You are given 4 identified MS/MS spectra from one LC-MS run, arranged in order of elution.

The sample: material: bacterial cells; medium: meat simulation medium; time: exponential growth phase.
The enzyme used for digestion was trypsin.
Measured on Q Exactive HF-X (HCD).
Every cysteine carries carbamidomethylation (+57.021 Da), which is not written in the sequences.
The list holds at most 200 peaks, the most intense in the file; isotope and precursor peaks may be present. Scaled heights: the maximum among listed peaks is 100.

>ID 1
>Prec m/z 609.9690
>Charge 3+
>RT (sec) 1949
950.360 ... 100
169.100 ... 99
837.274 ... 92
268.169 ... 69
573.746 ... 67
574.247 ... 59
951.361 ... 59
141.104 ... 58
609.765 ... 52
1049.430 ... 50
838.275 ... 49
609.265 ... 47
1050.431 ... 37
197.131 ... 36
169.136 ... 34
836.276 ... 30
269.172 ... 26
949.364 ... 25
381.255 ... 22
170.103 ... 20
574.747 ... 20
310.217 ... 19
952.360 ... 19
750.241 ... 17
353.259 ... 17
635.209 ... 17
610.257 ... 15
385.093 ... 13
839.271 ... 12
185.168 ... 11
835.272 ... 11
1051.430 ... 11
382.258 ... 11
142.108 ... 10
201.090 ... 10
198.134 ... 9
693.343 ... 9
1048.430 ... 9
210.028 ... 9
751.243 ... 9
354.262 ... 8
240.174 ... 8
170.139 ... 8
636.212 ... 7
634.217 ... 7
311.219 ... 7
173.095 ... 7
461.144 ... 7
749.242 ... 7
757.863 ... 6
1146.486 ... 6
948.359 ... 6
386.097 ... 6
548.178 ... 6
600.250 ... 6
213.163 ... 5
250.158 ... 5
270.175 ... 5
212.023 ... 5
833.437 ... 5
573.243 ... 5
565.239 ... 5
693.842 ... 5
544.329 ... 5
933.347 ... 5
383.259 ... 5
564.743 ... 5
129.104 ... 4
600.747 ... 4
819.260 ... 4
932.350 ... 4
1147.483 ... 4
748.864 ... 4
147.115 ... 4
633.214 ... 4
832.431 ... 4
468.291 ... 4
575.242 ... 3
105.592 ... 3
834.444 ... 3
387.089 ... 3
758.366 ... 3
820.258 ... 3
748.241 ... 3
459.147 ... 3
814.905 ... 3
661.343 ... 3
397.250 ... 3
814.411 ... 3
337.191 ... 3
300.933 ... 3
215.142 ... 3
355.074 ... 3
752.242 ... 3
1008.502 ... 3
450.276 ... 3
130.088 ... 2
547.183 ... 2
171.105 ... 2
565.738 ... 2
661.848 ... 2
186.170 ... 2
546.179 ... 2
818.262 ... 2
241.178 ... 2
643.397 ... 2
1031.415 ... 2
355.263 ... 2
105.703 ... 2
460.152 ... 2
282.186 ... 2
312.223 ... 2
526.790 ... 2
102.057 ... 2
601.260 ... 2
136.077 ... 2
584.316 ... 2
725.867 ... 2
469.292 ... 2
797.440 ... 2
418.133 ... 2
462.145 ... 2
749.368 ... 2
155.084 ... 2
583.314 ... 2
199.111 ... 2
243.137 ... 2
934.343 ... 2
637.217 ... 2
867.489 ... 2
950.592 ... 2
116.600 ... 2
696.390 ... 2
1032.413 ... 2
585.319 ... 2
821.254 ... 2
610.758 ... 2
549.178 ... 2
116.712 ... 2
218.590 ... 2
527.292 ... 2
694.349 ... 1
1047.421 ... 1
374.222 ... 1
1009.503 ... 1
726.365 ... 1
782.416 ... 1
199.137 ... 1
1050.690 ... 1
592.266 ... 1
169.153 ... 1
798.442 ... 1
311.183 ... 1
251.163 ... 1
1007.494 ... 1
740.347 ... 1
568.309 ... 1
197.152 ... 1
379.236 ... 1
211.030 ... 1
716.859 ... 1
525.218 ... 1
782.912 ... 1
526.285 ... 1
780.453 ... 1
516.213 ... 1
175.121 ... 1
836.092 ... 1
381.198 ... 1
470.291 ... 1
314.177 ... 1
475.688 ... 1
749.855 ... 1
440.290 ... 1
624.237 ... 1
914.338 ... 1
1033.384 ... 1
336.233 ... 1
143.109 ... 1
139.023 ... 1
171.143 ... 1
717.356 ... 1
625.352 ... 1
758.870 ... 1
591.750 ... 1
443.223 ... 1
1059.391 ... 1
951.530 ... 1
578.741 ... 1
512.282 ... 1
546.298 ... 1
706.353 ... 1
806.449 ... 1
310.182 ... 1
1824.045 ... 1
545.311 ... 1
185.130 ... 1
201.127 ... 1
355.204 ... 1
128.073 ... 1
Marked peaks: 175.121 -> y1+; 374.222 -> y3+; 544.329 -> y5+; 643.397 -> y6+; 780.453 -> y7+; 867.489 -> y8+; 526.790 -> y10++; 693.343 -> y13++; 757.863 -> y14++; 814.411 -> y15++; 201.090 -> b2+; 314.177 -> b3+; 443.223 -> b4+; 1048.430 -> b10+; 469.292 -> y4-H2O+; 661.343 -> y13-CH4SO++; 725.867 -> y14-CH4SO++; 748.864 -> y14-H2O++; 1031.415 -> b10-NH3+; 173.095 -> a2+; 102.057 -> E immonium; 470.291 -> y4-H2O+ isotope; 527.292 -> y10++ isotope; 661.848 -> y13-CH4SO++ isotope; 693.842 -> y13++ isotope; 694.349 -> y13++ 2nd isotope; 726.365 -> y14-CH4SO++ isotope; 749.368 -> y14-H2O++ isotope; 758.366 -> y14++ isotope; 758.870 -> y14++ 2nd isotope; 1032.413 -> b10-NH3+ isotope
Ranked matches:
#1 AEIEGEM[Oxidation]GQSHVGLQAR (90%)
Theoretical neutral mass: 1826.8581 Da | Bonds covered: 10 of 16 | Taxon: Carnobacterium maltaromaticum | Residues whose order the peaks leave open: A1-E2, G5-M7, G8-Q9, G13-L14, Q15-A16

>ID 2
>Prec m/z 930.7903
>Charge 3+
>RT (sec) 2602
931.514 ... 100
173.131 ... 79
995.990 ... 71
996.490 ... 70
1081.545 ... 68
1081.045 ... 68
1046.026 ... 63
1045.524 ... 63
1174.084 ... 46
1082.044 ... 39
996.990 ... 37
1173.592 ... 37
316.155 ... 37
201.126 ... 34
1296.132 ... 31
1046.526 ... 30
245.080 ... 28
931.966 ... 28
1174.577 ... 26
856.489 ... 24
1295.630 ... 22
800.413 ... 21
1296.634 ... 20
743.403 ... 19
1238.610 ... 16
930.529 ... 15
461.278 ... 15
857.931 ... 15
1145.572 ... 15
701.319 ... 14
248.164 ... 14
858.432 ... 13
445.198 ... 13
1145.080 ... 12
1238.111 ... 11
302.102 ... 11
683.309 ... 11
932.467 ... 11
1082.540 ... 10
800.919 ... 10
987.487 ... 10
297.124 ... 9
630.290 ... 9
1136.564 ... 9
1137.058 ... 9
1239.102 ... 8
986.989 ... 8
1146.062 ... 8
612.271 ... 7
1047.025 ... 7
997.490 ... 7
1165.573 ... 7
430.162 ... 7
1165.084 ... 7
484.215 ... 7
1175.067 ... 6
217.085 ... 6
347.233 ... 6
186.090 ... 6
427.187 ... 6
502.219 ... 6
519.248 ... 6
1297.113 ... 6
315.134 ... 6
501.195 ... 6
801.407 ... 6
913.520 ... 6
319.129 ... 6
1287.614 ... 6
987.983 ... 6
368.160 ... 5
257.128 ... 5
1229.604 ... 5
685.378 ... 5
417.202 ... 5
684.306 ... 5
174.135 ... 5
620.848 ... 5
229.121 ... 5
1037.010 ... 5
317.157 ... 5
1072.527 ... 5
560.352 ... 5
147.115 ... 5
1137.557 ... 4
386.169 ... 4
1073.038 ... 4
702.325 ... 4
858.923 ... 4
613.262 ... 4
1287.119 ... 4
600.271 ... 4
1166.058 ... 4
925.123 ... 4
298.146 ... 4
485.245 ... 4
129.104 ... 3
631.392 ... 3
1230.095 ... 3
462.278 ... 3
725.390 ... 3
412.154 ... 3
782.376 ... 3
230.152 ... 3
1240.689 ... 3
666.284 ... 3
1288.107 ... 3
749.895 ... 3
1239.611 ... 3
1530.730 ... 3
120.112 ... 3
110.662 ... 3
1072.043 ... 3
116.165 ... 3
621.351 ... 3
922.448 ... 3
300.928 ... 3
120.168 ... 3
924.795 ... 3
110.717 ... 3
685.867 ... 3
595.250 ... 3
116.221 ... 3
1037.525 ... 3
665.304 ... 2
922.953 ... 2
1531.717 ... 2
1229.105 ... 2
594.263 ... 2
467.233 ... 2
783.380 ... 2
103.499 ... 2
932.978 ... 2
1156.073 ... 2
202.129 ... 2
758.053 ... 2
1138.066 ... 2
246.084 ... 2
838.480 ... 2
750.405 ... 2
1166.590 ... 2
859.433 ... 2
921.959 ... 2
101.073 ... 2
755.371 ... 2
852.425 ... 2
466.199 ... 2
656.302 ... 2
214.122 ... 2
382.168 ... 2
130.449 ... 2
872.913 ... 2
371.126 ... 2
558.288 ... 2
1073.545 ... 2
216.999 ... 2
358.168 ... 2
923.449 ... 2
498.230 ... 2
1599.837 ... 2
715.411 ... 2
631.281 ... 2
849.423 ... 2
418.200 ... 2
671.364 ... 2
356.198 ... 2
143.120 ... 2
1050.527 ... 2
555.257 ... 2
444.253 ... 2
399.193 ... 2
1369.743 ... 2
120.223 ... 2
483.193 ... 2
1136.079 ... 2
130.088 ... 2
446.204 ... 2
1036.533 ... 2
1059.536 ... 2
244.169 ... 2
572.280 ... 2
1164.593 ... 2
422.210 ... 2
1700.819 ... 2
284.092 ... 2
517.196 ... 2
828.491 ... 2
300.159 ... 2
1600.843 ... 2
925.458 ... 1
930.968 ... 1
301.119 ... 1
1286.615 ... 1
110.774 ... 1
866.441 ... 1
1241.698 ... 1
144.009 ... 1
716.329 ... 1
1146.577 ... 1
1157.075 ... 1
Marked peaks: 147.115 -> y1+; 248.164 -> y2+; 347.233 -> y3+; 461.278 -> y4+; 560.352 -> y5+; 913.520 -> y9+; 1240.689 -> y12+; 620.848 -> y12++; 1369.743 -> y13+; 685.378 -> y13++; 749.895 -> y14++; 1599.837 -> y15+; 800.413 -> y15++; 857.931 -> y16++; 995.990 -> y18++; 1045.524 -> y19++; 1081.045 -> y20++; 1145.080 -> y21++; 1173.592 -> y22++; 1238.111 -> y23++; 1295.630 -> y24++; 201.126 -> b2+; 316.155 -> b3+; 445.198 -> b4+; 502.219 -> b5+; 701.319 -> b7+; 129.104 -> y1-H2O+; 130.088 -> y1-NH3+; 230.152 -> y2-H2O+; 444.253 -> y4-NH3+; 849.423 -> y16-NH3++; 986.989 -> y18-H2O++; 1037.010 -> y19-NH3++; 1072.043 -> y20-H2O++; 1072.527 -> y20-NH3++; 1136.564 -> y21-NH3++; 1229.105 -> y23-H2O++; 1229.604 -> y23-NH3++; 1286.615 -> y24-H2O++; 1287.119 -> y24-NH3++; 298.146 -> b3-H2O+; 427.187 -> b4-H2O+; 484.215 -> b5-H2O+; 612.271 -> b6-H2O+; 683.309 -> b7-H2O+; 782.376 -> b8-H2O+; 173.131 -> a2+; 417.202 -> a4+; 186.090 -> internal GQ; 214.122 -> internal VN; 217.085 -> internal DT; 229.121 -> internal LD; 245.080 -> internal DE; 257.128 -> internal GQA; 284.092 -> internal DEG-H2O; 297.124 -> internal EGQ-H2O; 300.159 -> internal AVE; 301.119 -> internal EGN; 302.102 -> internal DEG; 315.134 -> internal EGQ; 356.198 -> internal GQAV; 358.168 -> internal LDE; 386.169 -> internal EGQA; 430.162 -> internal DEGQ; 101.073 -> Q immonium; 174.135 -> a2+ isotope; 202.129 -> b2+ isotope; 246.084 -> internal DE isotope; 317.157 -> b3+ isotope; 446.204 -> b4+ isotope; 462.278 -> y4+ isotope; 621.351 -> y12++ isotope; 702.325 -> b7+ isotope; 783.380 -> b8-H2O+ isotope; 800.919 -> y15++ isotope; 858.432 -> y16++ isotope; 987.487 -> y18-H2O++ isotope; 987.983 -> y18-H2O++ 2nd isotope; 996.490 -> y18++ isotope; 996.990 -> y18++ 2nd isotope; 997.490 -> y18++ 3rd isotope; 1046.026 -> y19++ isotope; 1046.526 -> y19++ 2nd isotope; 1047.025 -> y19++ 3rd isotope; 1081.545 -> y20++ isotope; 1082.044 -> y20++ 2nd isotope; 1082.540 -> y20++ 3rd isotope; 1137.058 -> y21-NH3++ isotope; 1137.557 -> y21-NH3++ 2nd isotope; 1138.066 -> y21-NH3++ 3rd isotope; 1145.572 -> y21++ isotope; 1174.084 -> y22++ isotope; 1174.577 -> y22++ 2nd isotope; 1230.095 -> y23-NH3++ isotope; 1238.610 -> y23++ isotope; 1239.102 -> y23++ 2nd isotope; 1239.611 -> y23++ 3rd isotope; 1241.698 -> y12+ isotope; 1287.614 -> y24-NH3++ isotope; 1288.107 -> y24-NH3++ 2nd isotope; 1296.132 -> y24++ isotope; 1296.634 -> y24++ 2nd isotope; 1600.843 -> y15+ isotope
Ranked matches:
#1 SLDEGQAVEFDTEEGNRGPQAVNVTK (99%)
Theoretical neutral mass: 2789.3104 Da | Bonds covered: 18 of 25 | Taxon: Carnobacterium maltaromaticum | Residues whose order the peaks leave open: S1-L2, E9-F10, G15-R17, G18-A21

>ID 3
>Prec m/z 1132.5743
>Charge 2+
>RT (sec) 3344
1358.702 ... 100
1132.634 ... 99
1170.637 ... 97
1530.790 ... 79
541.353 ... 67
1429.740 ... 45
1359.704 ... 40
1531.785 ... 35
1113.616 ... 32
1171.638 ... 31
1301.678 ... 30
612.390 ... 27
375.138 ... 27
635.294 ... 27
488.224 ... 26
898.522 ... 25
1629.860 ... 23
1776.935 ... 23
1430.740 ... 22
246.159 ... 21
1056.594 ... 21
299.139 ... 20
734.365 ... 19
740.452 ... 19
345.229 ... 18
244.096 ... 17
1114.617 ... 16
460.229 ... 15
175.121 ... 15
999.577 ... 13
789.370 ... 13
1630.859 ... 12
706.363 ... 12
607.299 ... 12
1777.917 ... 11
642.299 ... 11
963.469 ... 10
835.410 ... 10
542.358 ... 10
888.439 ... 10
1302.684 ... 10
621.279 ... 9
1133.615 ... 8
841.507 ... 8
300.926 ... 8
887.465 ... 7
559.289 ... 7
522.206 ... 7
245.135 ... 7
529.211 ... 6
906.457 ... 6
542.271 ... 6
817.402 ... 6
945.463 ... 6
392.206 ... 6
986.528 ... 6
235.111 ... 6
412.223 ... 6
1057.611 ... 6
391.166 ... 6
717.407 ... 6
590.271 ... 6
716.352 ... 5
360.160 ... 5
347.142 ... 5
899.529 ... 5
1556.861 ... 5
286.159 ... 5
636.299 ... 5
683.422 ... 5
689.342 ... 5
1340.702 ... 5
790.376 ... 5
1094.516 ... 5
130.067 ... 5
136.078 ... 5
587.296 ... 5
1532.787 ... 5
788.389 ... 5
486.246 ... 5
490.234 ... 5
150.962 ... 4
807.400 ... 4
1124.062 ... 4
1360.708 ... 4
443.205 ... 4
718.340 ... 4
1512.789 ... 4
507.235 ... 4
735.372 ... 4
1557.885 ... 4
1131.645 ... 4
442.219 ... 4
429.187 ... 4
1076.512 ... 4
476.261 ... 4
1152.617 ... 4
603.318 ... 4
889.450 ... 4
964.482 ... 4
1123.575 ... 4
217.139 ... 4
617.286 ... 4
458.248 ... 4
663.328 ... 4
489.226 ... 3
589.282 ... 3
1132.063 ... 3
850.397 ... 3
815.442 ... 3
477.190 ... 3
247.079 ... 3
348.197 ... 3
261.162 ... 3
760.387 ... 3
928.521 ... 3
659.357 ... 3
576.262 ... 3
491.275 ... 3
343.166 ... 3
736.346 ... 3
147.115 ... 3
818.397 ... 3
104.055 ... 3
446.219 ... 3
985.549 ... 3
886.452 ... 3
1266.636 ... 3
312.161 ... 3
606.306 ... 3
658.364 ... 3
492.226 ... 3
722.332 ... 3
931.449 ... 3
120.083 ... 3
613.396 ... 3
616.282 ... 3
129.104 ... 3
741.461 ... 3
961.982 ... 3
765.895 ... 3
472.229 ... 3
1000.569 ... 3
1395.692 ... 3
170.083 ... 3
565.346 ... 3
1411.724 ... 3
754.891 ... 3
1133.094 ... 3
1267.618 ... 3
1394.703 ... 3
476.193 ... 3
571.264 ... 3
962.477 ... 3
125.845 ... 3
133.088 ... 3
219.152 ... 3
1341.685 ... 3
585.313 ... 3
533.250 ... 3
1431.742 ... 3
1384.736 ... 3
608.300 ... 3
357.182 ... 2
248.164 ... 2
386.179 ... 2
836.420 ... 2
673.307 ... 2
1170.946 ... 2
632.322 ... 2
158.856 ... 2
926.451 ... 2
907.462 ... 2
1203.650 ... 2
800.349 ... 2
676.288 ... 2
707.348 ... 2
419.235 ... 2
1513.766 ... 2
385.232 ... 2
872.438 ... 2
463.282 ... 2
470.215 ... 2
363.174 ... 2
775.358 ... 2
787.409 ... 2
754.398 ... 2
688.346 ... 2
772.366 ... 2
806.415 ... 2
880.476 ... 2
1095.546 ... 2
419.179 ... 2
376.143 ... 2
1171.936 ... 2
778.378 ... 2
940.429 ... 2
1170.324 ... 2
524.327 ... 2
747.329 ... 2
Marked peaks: 175.121 -> y1+; 246.159 -> y2+; 345.229 -> y3+; 541.353 -> y5+; 612.390 -> y6+; 740.452 -> y8+; 841.507 -> y9+; 898.522 -> y10+; 999.577 -> y11+; 1056.594 -> y12+; 1113.616 -> y13+; 1170.637 -> y14+; 1301.678 -> y15+; 1358.702 -> y16+; 1429.740 -> y17+; 1530.790 -> y18+; 765.895 -> y18++; 1629.860 -> y19+; 1776.935 -> y20+; 244.096 -> b3+; 375.138 -> b4+; 488.224 -> b5+; 635.294 -> b6+; 734.365 -> b7+; 835.410 -> b8+; 906.457 -> b9+; 963.469 -> b10+; 1094.516 -> b11+; 524.327 -> y5-NH3+; 1152.617 -> y14-H2O+; 1340.702 -> y16-H2O+; 1341.685 -> y16-NH3+; 1411.724 -> y17-H2O+; 706.363 -> y17-H2O++; 1512.789 -> y18-H2O+; 1513.766 -> y18-NH3+; 1095.546 -> y24-NH3++; 470.215 -> b5-H2O+; 617.286 -> b6-H2O+; 716.352 -> b7-H2O+; 817.402 -> b8-H2O+; 888.439 -> b9-H2O+; 945.463 -> b10-H2O+; 1076.512 -> b11-H2O+; 347.142 -> a4+; 460.229 -> a5+; 607.299 -> a6+; 1123.575 -> prec-H2O++; 1124.062 -> prec-NH3++; 217.139 -> internal MI-CO; 245.135 -> internal MI; 247.079 -> internal DM; 261.162 -> internal IF; 348.197 -> internal FVT; 392.206 -> internal MIF; 419.235 -> internal FVTA; 491.275 -> internal MIFV; 507.235 -> internal DMIF; 104.055 -> M immonium; 120.083 -> F immonium; 376.143 -> b4+ isotope; 489.226 -> b5+ isotope; 542.358 -> y5+ isotope; 608.300 -> a6+ isotope; 613.396 -> y6+ isotope; 636.299 -> b6+ isotope; 735.372 -> b7+ isotope; 741.461 -> y8+ isotope; 836.420 -> b8+ isotope; 889.450 -> b9-H2O+ isotope; 899.529 -> y10+ isotope; 907.462 -> b9+ isotope; 1114.617 -> y13+ isotope; 1171.638 -> y14+ isotope; 1302.684 -> y15+ isotope; 1359.704 -> y16+ isotope; 1360.708 -> y16+ 2nd isotope; 1430.740 -> y17+ isotope; 1431.742 -> y17+ 2nd isotope; 1531.785 -> y18+ isotope; 1532.787 -> y18+ 2nd isotope; 1630.859 -> y19+ isotope
Ranked matches:
#1 GADMIFVTAGMGGGTGTGAAPVVAR (99%)
Theoretical neutral mass: 2263.1089 Da | Bonds covered: 20 of 24 | Taxon: Carnobacterium maltaromaticum | Residues whose order the peaks leave open: G1-D3, G18-A19, P21-V22

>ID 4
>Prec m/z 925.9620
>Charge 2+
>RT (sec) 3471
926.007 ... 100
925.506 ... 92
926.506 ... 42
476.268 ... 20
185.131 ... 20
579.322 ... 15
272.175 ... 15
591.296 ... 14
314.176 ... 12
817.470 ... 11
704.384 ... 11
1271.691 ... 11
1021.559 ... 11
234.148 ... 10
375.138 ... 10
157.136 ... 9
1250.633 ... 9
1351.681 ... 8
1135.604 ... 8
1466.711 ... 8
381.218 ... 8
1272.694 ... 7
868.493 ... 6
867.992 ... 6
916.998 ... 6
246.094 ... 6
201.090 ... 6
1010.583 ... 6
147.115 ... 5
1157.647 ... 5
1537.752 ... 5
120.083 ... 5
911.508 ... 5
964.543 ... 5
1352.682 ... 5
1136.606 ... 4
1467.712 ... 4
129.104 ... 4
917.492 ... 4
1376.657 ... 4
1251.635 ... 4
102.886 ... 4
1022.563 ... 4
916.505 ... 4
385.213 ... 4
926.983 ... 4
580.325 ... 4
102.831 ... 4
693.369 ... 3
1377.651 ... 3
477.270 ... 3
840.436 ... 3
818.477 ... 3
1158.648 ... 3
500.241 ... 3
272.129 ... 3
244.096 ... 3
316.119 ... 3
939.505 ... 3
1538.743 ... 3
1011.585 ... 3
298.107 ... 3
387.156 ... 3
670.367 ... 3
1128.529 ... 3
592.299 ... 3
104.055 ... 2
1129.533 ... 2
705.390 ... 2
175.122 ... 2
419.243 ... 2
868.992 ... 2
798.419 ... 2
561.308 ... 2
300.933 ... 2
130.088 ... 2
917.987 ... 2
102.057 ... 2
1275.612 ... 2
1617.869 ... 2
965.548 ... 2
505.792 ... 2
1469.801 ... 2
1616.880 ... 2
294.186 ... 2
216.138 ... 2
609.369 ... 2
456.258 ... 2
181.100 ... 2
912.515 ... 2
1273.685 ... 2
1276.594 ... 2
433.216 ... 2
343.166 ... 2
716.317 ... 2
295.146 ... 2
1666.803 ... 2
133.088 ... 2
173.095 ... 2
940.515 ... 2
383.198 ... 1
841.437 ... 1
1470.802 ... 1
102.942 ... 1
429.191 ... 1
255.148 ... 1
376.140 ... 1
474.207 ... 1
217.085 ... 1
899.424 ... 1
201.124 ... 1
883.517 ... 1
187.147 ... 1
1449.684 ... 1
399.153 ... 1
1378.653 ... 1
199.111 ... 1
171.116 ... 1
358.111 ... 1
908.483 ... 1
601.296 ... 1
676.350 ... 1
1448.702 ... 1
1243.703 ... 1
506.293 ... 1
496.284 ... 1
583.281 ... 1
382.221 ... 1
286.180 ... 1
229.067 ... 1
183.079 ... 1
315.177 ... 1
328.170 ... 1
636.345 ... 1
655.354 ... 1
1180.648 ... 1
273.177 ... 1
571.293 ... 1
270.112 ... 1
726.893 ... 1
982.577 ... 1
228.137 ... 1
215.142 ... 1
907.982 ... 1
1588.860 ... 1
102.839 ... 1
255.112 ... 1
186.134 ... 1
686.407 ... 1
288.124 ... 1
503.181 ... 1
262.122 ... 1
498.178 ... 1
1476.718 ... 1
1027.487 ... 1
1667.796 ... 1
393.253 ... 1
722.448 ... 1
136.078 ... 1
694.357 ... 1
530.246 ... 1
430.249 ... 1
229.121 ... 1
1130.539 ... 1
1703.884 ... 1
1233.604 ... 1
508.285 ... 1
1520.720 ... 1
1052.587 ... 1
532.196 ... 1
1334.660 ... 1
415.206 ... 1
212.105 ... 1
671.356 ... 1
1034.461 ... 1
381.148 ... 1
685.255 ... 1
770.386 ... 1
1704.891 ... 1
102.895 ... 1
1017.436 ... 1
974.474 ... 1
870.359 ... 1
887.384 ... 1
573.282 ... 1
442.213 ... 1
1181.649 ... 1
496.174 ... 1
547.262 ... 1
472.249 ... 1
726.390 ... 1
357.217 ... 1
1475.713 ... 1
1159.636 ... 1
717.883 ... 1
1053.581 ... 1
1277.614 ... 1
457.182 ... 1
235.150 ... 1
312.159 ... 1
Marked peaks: 175.122 -> y1+; 272.175 -> y2+; 419.243 -> y3+; 476.268 -> y4+; 591.296 -> y5+; 704.384 -> y6+; 817.470 -> y7+; 964.543 -> y8+; 1021.559 -> y9+; 1135.604 -> y10+; 1250.633 -> y11+; 1351.681 -> y12+; 676.350 -> y12++; 1466.711 -> y13+; 1537.752 -> y14+; 1666.803 -> y15+; 185.131 -> b2+; 314.176 -> b3+; 385.213 -> b4+; 500.241 -> b5+; 601.296 -> b6+; 716.317 -> b7+; 887.384 -> b9+; 1034.461 -> b10+; 255.148 -> y2-NH3+; 573.282 -> y5-H2O+; 1233.604 -> y11-NH3+; 1334.660 -> y12-NH3+; 1448.702 -> y13-H2O+; 1449.684 -> y13-NH3+; 1520.720 -> y14-NH3+; 583.281 -> b6-H2O+; 870.359 -> b9-NH3+; 1017.436 -> b10-NH3+; 157.136 -> a2+; 286.180 -> a3+; 357.217 -> a4+; 472.249 -> a5+; 173.095 -> internal AE-CO; 183.079 -> internal AE-H2O; 201.090 -> internal AE; 201.124 -> internal LD-CO; 217.085 -> internal DT; 229.121 -> internal LD; 270.112 -> internal ADT-H2O; 272.129 -> internal AEA; 288.124 -> internal ADT; 298.107 -> internal EAD-H2O; 316.119 -> internal EAD; 387.156 -> internal AEAD; 433.216 -> internal LDGF; 102.057 -> E immonium; 120.083 -> F immonium; 186.134 -> b2+ isotope; 273.177 -> y2+ isotope; 315.177 -> b3+ isotope; 477.270 -> y4+ isotope; 592.299 -> y5+ isotope; 705.390 -> y6+ isotope; 818.477 -> y7+ isotope; 965.548 -> y8+ isotope; 1022.563 -> y9+ isotope; 1136.606 -> y10+ isotope; 1251.635 -> y11+ isotope; 1352.682 -> y12+ isotope; 1467.712 -> y13+ isotope; 1538.743 -> y14+ isotope; 1667.796 -> y15+ isotope
Ranked matches:
#1 LAEADTDNGFLLDGFPR (99%)
Theoretical neutral mass: 1849.8846 Da | Bonds covered: 15 of 16 | Taxon: Carnobacterium maltaromaticum | Residues whose order the peaks leave open: L1-A2
Further peaks fit a co-eluting peptide: DREGLVQIVFNPTFSK (2+, m/z 925.50): 147.115 -> y1+; 234.148 -> y2+; 381.218 -> y3+; 571.293 -> b5+; 579.322 -> y5+; 693.369 -> y6+; 798.419 -> b7+; 840.436 -> y7+; 911.508 -> b8+; 939.505 -> y8+; 1052.587 -> y9+; 1157.647 -> b10+; 1180.648 -> y10+; 1271.691 -> b11+; 1469.801 -> b13+